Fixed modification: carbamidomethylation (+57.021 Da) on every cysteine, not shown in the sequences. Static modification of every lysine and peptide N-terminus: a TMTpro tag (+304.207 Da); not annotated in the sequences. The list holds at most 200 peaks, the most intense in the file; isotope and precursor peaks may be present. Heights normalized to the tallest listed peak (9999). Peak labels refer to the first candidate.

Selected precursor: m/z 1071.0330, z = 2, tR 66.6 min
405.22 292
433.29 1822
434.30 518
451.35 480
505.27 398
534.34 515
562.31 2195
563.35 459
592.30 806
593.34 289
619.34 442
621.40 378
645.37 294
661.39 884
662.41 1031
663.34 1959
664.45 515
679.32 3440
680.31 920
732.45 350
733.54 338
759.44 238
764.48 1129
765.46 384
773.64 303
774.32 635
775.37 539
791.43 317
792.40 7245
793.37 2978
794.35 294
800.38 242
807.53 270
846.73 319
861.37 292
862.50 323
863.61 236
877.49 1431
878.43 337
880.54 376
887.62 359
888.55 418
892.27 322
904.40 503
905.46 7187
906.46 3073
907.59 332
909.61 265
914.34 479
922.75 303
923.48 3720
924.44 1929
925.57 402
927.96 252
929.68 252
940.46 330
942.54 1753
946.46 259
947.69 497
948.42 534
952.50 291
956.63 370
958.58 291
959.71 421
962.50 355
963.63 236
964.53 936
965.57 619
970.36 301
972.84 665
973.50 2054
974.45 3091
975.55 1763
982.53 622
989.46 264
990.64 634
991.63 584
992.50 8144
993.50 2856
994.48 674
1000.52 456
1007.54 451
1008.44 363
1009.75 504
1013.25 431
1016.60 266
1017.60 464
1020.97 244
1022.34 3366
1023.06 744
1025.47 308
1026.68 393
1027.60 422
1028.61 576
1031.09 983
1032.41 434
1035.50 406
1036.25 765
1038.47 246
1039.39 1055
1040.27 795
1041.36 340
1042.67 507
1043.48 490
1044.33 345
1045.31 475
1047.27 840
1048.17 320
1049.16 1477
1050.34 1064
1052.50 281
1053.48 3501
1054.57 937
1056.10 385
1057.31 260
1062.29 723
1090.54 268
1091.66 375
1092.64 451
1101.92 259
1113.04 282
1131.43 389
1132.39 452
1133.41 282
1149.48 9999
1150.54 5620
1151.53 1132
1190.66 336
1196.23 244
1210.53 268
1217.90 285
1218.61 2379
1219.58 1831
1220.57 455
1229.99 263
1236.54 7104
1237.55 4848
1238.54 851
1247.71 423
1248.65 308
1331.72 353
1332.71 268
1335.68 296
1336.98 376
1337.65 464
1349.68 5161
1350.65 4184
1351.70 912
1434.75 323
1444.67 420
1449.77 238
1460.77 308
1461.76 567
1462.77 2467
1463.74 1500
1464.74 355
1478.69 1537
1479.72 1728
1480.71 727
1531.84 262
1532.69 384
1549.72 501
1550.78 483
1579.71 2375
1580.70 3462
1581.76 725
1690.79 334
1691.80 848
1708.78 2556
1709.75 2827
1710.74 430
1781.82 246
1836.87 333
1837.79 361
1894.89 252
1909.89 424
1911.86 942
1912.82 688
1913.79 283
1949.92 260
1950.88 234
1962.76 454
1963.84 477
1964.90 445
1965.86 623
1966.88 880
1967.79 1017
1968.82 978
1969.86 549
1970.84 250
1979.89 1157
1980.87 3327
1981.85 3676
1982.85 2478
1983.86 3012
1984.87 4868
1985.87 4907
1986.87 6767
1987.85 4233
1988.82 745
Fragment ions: y4 (505.27), y5 (592.30), y6 (679.32), y8 (923.48), y9 (1052.50), y10 (1149.48), y11 (1236.54), y12 (1349.68), y13 (1478.69), y14 (1579.71), y15 (1708.78), b1 (433.29), b2 (562.31), b3 (663.34), b5 (905.46), b6 (992.50), b8 (1218.61), b10 (1462.77), b11 (1549.72), b15 (1966.88), y6-H2O (661.39), y9-NH3 (1035.50), y13-H2O (1460.77), y15-H2O (1690.79), y15-NH3 (1691.80), b3-H2O (645.37), b5-NH3 (888.55), b6-H2O (974.45), b11-H2O (1531.84), b15-NH3 (1949.92), a1 (405.22), a2 (534.34), a4 (764.48), a5 (877.49), a6 (964.53), y7 or b4 (792.40), b1 13C (434.30), b2 13C (563.35), y5 13C (593.34), b3 13C (664.45), y6 13C (680.31), b5 13C (906.46), y8 13C (924.44), b6 13C (993.50), y10 13C (1150.54), y11 13C (1237.55), y12 13C (1350.65), b10 13C (1463.74), y13 13C (1479.72), b11 13C (1550.78), y15 13C (1709.75), b15-NH3 13C (1950.88), b15 13C (1967.79)
First choice: QETELSPEMISSGSWR
Conf.: near certain
Bond coverage: 12 of 15
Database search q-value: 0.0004
Taxon: Homo sapiens
Residues whose order the peaks leave open: M9-I10, G13-W15

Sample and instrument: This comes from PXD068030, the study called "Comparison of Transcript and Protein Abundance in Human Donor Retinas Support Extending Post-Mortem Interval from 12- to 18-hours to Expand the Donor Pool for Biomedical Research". The sample is from Homo sapiens. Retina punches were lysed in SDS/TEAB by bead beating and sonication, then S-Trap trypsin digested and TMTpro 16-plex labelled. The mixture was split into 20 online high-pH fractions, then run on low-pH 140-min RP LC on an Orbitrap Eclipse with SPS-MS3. Sample conditions: material: retina (macular punch inferior to fovea); mixed in multiplex: post-mortem interval 12 h and 18 h, 7 donors; fraction: high pH fraction 20% acetonitrile. The protease used was trypsin. Acquisition details: instrument Orbitrap Eclipse, fragmentation CID. Fragments were measured at unit resolution, so match them within 0.5 m/z.